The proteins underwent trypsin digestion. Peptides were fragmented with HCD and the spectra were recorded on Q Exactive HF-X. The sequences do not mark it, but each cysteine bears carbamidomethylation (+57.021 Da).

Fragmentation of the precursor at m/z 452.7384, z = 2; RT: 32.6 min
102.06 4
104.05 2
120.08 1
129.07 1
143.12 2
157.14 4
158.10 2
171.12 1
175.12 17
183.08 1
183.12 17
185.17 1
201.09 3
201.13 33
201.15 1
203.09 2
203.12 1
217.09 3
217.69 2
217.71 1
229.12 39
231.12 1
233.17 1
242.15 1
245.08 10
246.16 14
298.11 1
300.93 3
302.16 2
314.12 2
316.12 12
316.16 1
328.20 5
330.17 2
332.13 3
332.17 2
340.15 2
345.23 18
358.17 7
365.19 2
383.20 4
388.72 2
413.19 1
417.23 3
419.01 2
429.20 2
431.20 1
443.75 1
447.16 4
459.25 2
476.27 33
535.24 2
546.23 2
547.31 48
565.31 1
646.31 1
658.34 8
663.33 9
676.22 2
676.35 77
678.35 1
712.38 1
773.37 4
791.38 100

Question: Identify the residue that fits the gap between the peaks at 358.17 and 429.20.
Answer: Gap: 71.03 | Match: alanine (A) | Residue mass: 71.04

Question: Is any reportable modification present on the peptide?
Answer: No, there is none to report.

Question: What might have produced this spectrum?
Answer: IDEAMVAR [0.99]

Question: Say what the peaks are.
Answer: y(1) at 175.12; y(2) at 246.16; y(3) at 345.23; y(4) at 476.27; y(5) at 547.31; y(6) at 676.35; y(7) at 791.38; b(2) at 229.12; b(3) at 358.17; b(4) at 429.20; y(1)-NH3 at 158.10; y(3)-NH3 at 328.20; y(4)-NH3 at 459.25; y(6)-H2O at 658.34; y(7)-H2O at 773.37; b(3)-H2O at 340.15; a(2) at 201.13; a(3) at 330.17; internal VA-CO at 143.12; internal VA at 171.12; internal EA-H2O at 183.08; internal EA at 201.09; internal AM at 203.09; internal MV-CO at 203.12; internal DE-CO at 217.09; internal MV at 231.12; internal DE at 245.08; internal DEA-H2O at 298.11; internal AMV at 302.16; internal EAM-H2O at 314.12; internal DEA at 316.12; internal EAM at 332.13; internal EAMV at 431.20; internal DEAM at 447.16; E immonium at 102.06; M immonium at 104.05